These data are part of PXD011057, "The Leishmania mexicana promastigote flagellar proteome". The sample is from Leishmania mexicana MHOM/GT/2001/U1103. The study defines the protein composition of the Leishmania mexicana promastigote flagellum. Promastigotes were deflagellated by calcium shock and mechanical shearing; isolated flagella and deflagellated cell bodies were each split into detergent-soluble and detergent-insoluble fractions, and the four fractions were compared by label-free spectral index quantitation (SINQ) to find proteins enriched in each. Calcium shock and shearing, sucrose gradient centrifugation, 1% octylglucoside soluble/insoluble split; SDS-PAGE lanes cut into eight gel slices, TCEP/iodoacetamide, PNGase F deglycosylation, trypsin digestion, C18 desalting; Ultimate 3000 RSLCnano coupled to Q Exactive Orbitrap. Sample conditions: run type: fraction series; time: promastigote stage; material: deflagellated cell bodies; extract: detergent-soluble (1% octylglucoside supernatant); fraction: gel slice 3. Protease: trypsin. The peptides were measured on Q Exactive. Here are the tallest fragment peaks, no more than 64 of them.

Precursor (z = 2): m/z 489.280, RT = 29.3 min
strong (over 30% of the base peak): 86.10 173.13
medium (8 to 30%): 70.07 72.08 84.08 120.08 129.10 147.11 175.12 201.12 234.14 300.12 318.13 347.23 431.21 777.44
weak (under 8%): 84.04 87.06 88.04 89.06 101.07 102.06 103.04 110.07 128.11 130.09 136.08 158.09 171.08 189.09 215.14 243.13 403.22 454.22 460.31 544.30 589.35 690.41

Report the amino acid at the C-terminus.
The residue is lysine (K).

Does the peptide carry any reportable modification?
No modification to report.

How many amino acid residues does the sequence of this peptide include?
It contains 9 residues.

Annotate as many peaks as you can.
147.11  y1 +K
234.14  y2 +S
347.23  y3 +L
460.31  y4 +I
589.35  y5 +E
690.41  y6 +T
777.44  y7 +S
201.12  b2 +SL
129.10  y1-H2O
130.09  y1-NH3
173.13  a2
171.08  int. ST-H2O
189.09  int. ST
215.14  int. EI-CO
243.13  int. EI
300.12  int. STE-H2O
318.13  int. STE
431.21  int. LSTE
84.04  immonium E-H2O
84.08  immonium K-NH3
86.10  immonium L/I
102.06  immonium E

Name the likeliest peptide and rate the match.
SLSTEILSK [99%]

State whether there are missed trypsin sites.
The peptide contains none.

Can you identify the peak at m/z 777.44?
m/z 777.44 is identified as y7, representing the last 7 residues (STEILSK), charge 1+.